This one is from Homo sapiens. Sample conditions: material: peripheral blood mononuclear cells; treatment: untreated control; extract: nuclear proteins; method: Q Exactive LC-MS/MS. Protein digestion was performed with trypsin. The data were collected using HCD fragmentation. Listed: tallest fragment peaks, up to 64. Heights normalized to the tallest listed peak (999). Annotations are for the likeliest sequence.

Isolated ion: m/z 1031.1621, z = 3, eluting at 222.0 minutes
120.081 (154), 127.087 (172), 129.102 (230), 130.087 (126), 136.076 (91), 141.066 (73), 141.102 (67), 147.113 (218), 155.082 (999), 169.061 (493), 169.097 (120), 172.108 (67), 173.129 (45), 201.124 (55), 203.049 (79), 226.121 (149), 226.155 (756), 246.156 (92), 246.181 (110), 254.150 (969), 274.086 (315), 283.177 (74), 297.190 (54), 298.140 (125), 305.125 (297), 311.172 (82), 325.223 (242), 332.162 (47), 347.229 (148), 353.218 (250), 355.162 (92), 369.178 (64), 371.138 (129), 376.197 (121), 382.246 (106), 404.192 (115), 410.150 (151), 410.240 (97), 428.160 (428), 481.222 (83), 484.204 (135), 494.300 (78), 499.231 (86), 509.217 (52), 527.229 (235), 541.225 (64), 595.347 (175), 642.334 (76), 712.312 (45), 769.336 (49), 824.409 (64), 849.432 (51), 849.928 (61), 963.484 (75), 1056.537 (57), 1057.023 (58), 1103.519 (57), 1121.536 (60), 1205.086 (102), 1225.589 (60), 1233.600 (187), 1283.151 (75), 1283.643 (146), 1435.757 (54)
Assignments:
- y1, 147.113
- y2, 246.181
- y3, 347.229
- y4, 494.300
- y5, 595.347
- y7, 824.409
- y12, 1435.757
- y14^2, 849.432
- y16^2, 963.484
- y21^2, 1205.086
- y22^2, 1233.600
- b1, 203.049
- b2, 274.086
- b3, 371.138
- b4, 428.160
- b5, 527.229
- y1-H2O, 129.102
- y1-NH3, 130.087
- b4-H2O, 410.150
- b5-H2O, 509.217
- a5, 499.231
- internal-APG, 226.121
- internal-PGV, 254.150
- internal-PAE, 298.140
- internal-PGVV, 353.218
- internal-GPAE, 355.162
- internal-PAEA, 369.178
- internal-PGVVG, 410.240
- internal-PAEAD, 484.204
- imm. F, 120.081
- y14^2 isotope, 849.928
Assignment: (ac)-C(cam)APGVVGPAEADIDFDIIRNDNDTFTVK - confident, 99%
Mods: acetylation on the N-terminus and carbamidomethylation on C1 | Mass error: +1.3 ppm | Share of listed intensity explained: 51% | From protein: Filamin-A (FLNA, P21333) | Protein's organism: Homo sapiens | Neutral mass: 3090.464 Da